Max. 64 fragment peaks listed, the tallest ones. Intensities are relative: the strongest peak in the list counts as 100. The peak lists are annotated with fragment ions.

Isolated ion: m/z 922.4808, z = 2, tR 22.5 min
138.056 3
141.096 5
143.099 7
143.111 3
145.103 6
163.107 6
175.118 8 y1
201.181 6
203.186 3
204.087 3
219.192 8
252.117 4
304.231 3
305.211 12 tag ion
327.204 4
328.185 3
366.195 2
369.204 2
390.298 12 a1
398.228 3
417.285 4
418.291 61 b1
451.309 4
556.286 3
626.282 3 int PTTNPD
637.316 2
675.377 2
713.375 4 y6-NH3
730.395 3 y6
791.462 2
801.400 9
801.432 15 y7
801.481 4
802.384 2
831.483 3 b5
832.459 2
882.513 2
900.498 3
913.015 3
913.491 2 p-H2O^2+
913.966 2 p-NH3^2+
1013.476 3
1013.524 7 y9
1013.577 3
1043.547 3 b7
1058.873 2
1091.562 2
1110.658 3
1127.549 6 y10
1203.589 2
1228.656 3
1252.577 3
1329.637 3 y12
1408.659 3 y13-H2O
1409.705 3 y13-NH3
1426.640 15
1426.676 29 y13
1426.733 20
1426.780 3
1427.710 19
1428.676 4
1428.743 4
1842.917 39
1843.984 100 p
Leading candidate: [iTRAQ8plex]-LPTTNPDAPVMLDR
Assignment confidence: 99%
Formula: C73[13C]7H134N21[15N]O25S | Precursor error: -18.7 ppm | Intensity explained: 54% | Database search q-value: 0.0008 | Order not shown by the fragments: P6-D7, P9-D13

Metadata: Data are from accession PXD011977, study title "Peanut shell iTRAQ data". Species sampled: Arachis hypogaea. Sample details: run type: fraction series; material: shell; extract: high-pH reversed-phase peptide fraction; itraq channels: mixed treatment conditions. The enzyme used for digestion was trypsin. MS instrument: TripleTOF 5600.